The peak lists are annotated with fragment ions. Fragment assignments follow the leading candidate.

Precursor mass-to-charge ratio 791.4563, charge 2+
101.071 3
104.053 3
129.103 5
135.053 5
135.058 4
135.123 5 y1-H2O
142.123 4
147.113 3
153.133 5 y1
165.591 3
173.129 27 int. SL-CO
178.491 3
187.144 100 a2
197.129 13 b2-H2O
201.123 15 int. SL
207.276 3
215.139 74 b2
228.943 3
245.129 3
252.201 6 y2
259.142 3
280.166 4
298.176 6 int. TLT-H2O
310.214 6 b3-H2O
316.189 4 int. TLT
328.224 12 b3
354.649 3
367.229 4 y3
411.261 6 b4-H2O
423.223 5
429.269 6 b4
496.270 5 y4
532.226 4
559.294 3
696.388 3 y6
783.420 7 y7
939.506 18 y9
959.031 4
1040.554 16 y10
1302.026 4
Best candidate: TILTLTGVSSLEDVK[Label:13C(6)]
Match confidence: very strong, 99%
PTMs: a heavy SILAC label on K15; Elemental formula: C63[13C]6H122N16O25; Calculated monoisotopic mass: 1580.8968 Da; Precursor error: +0.8 ppm; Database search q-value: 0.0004; Source protein: Glycerol-3-phosphate phosphatase (Pgp, Q8CHP8); Protein positions: 276-290; Protein's organism: Mus musculus

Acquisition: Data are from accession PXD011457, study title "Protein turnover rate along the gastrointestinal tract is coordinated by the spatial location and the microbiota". In terms of species, the sample is from Mus musculus. Sample details: treatment: germ-free. The peptides come from proteins digested with trypsin. The fragments were produced by HCD.